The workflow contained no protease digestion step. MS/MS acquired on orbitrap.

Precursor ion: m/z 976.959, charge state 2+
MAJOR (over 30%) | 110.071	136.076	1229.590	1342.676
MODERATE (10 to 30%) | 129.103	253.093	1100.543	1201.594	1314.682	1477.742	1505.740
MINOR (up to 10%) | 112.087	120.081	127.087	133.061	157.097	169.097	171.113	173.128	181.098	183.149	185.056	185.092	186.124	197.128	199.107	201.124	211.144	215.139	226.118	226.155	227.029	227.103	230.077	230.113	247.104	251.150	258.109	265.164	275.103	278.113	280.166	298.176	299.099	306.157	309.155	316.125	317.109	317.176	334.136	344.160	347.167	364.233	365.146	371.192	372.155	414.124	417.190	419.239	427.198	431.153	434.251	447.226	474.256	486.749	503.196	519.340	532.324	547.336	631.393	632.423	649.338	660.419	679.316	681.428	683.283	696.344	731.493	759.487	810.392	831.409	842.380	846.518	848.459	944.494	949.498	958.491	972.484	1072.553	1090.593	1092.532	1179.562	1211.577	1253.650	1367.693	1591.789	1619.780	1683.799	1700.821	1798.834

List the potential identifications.
HDSSIRYLQEIYNSNN - firm, 99%

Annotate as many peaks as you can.
110.07: H immonium | 112.09: R-NH3 immonium | 133.06: y1 | 136.08: Y immonium | 173.13: int SI-CO | 201.12: int SI | 230.08: y2-NH3 | 230.11: int QE-CO | 247.10: y2 | 253.09: b2 | 258.11: int QE | 278.11: int YN | 316.13: y3-H2O | 317.11: y3-NH3 | 334.14: y3 | 365.15: int YNS | 371.19: int LQE | 431.15: y4-NH3 | 486.75: b8++ | 679.32: b6-NH3 | 696.34: b6 | 810.39: b13++ | 842.38: b7-NH3 | 944.49: a8 | 972.48: b8 | 1072.55: a9 | 1100.54: b9 | 1201.59: a10 | 1211.58: b10-H2O | 1229.59: b10 | 1314.68: a11 | 1342.68: b11 | 1477.74: a12 | 1505.74: b12 | 1591.79: a13 | 1619.78: b13 | 1683.80: y14-NH3 | 1700.82: y14 | 1798.83: y15-NH3

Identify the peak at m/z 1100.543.
The peak at m/z 1100.543 is b9: the first 9 residues (HDSSIRYLQ), charge 1+.

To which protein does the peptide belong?
Fibrinogen gamma chain (FGG, P02679), residues 129 to 144.